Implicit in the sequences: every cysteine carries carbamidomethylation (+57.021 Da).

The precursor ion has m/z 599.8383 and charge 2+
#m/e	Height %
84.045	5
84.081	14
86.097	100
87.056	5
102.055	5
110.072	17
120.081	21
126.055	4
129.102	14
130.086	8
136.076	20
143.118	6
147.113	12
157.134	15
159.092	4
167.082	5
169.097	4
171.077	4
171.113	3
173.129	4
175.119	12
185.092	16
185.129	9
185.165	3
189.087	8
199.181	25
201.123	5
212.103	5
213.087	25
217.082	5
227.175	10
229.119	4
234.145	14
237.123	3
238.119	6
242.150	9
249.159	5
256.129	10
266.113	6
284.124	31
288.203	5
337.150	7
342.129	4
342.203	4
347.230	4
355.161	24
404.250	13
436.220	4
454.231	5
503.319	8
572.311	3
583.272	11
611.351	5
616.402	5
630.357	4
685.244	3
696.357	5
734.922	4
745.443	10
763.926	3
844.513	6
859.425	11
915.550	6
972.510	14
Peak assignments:
a1: 84.045
K-NH3 immonium: 84.081
L/I immonium: 86.097
E immonium: 102.055
y1-H2O: 129.102
y1-NH3: 130.086
y1: 147.113
b3-H2O: 337.150
int(VEL): 342.203
b3: 355.161
b4-H2O: 436.220
b4: 454.231
y4: 503.319
b5: 583.272
y5: 616.402
b6: 696.357
y6: 745.443
y7: 844.513
Peptide candidates:
1) (pyro)-QKDVELIKDK (low, 60%)
2) (pyro)-QKVDELIKDK (very low, 15%)
The peaks leave doubt about the order of one residue pair.
Precursor neutral mass: 1197.662 Da

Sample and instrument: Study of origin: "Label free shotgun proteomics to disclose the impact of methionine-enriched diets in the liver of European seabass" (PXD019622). The specimen is from Dicentrarchus labrax. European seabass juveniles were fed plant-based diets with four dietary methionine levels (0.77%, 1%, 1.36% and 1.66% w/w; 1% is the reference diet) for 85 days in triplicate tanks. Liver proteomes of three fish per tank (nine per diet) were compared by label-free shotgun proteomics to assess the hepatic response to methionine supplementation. Liver protein extracted in urea/thiourea/CHAPS, 2-D cleanup, SP3 preparation, Trypsin/LysC digestion; nanoLC on 50 cm C18 EASY-Spray column coupled to Q Exactive, positive DDA top-10 HCD; TOP3 precursor-intensity label-free quantification. The protease here was trypsin. Instrument: Q Exactive.